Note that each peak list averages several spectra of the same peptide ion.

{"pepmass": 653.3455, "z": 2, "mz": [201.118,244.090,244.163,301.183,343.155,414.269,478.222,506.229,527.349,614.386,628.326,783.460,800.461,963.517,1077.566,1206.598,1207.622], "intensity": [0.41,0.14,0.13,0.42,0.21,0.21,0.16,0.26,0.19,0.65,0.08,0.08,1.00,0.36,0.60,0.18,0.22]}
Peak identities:
- a(2), 201.118
- internal-EN, 244.090
- y(2), 244.163
- y(3), 301.183
- b(3), 343.155
- y(4), 414.269
- a(4), 478.222
- b(4), 506.229
- y(5), 527.349
- y(6), 614.386
- y(7), 800.461
- y(8), 963.517
- y(9), 1077.566
- y(10), 1206.598
Sequence: VENYWSLLGPK
Chance of being right: 99%
Formula: C62H92N14O17
Calculated mass: 1304.6765 Da
Matched intensity: 93%
Backbone bonds with an ion: 9 of 10

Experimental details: Sample from Zea mays. MS/MS fragmentation: CID.